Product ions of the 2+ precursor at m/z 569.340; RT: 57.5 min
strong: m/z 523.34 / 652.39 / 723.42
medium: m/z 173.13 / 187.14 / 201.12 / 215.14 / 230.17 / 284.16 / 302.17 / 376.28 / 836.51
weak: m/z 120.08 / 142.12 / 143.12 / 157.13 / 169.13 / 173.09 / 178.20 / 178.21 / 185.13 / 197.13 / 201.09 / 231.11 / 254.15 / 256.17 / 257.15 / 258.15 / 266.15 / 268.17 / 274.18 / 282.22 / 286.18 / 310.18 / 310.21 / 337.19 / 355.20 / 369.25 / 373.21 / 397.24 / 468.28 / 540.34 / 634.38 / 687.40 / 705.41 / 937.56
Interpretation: SLTIAEFK[TMT6plex], confident
Modified residues: a TMT 6/10/11-plex tag on K8; Molecular formula: C50[13C]4H89N10[15N]O15; Calculated mass: 1136.6644 Da; Bond coverage: 6 of 7; Source protein: Tubulin-folding cofactor B (Tbcb, Q9D1E6); Residues: 31-38; Precursor neutral mass: 1136.665 Da; Stretches of unproven order: S1-L2
Annotation:
120.08  imm(F)
157.13  internal IA-28
173.09  internal AE-28
173.13  a(2)
185.13  internal IA
187.14  internal LT-28
197.13  internal LT-18
201.09  internal AE
201.12  b(2)
215.14  internal LT
230.17  whole tag
268.17  internal TIA-18
274.18  a(3)
284.16  b(3)-18
286.18  internal TIA
302.17  b(3)
376.28  y(1)
397.24  b(4)-18
468.28  b(5)-18
523.34  y(2)
634.38  y(3)-18
652.39  y(3)
705.41  y(4)-18
723.42  y(4)
836.51  y(5)
937.56  y(6)

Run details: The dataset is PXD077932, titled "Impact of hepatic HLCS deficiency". The specimen is from Mus musculus. Recorded for this sample: run type: fraction series; material: liver; genotype: Hlcs floxed; time: 24 h fasted; tmt mix: eGFP-injected control and iCre-injected Hlcs liver knockout; fraction: 13. Digestion enzyme: trypsin. Precursors were fragmented using HCD; instrument: Orbitrap Fusion Lumos.